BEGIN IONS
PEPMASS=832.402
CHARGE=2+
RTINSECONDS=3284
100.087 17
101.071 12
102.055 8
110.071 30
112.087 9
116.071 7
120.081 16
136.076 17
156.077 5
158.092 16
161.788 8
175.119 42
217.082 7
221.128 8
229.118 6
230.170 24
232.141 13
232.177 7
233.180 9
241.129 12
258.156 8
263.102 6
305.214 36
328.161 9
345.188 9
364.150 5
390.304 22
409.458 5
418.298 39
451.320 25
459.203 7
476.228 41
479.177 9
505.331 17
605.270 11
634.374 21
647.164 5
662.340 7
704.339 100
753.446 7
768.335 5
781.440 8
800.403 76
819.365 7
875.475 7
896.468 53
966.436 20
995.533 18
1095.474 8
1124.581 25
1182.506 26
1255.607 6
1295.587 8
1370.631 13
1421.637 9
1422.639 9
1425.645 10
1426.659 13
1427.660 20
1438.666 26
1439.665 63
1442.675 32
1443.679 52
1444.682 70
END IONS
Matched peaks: 175.119: y1 +R | 768.335: y6 | 418.298: b1 +[TMTpro]-L | 505.331: b2 +S | 634.374: b3 +E | 781.440: b4 +F | 896.468: b5 +D | 995.533: b6 +V | 1124.581: b7 +E | 1255.607: b8 +M | 158.092: y1-NH3 | 258.156: y2-CH4SO | 345.188: y3-CH4SO | 476.228: y4-CH4SO | 605.270: y5-CH4SO | 704.339: y6-CH4SO | 819.365: y7-CH4SO | 966.436: y8-CH4SO | 1095.474: y9-CH4SO | 1182.506: y10-CH4SO | 390.304: a1 | 753.446: a4 | 800.403: p-CH4SO++ | 364.150: internal SEF | 479.177: internal SEFD | 102.055: E immonium | 112.087: R-NH3 immonium | 120.081: F immonium | 305.214: intact tag
Peptide: [TMTpro]-LSEFDVEMSM[Oxidation]R - uncertain / [TMTpro]-LSEFDVEM[Oxidation]SMR - uncertain
Same sequence; the site is what is uncertain.
Protein: Thimet oligopeptidase (THOP1, P52888) | Protein's organism: Homo sapiens

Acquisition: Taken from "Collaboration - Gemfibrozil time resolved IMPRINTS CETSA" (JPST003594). Organism: Homo sapiens. Conditions of this sample: strain: PC3; fraction: 5. The sample was digested using trypsin. The fragmentation method was HCD, and the measurements were made on Q Exactive.